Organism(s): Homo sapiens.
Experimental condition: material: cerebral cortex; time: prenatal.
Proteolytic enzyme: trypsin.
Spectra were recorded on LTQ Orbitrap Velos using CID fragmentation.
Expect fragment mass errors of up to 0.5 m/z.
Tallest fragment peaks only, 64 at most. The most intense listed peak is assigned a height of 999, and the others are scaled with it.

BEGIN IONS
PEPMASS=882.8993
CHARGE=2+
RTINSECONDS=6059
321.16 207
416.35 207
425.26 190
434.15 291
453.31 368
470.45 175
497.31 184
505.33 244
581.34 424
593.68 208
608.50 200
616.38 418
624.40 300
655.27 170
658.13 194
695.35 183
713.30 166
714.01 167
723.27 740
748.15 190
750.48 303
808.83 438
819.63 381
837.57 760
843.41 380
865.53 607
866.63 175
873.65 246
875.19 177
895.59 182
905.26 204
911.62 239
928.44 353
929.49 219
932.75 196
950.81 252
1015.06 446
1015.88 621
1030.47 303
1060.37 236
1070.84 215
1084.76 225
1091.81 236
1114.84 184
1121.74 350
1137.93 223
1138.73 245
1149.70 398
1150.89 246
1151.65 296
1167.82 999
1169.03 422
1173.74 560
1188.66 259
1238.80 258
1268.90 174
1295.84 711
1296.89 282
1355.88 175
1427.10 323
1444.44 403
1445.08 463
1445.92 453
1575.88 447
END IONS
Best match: FFDSFGNLSSASAIMGN (confidence 99%)
Mods: none
Precursor error: +0.9 ppm
Matched intensity: 30%
Precursor neutral mass: 1763.784 Da
Peptide ends: one end was not made by the enzyme
Explained peaks:
321.16 y3
416.35 y4-18
434.15 y4
497.31 b4
505.33 y5
750.48 y8
837.57 y9
911.62 b8-17
928.44 b8
929.49 b8 13C
950.81 y10
1084.76 b10-18
1121.74 y12
1173.74 b11
1268.90 y13
1355.88 y14
1445.08 b14
1445.92 b14 13C
1575.88 b15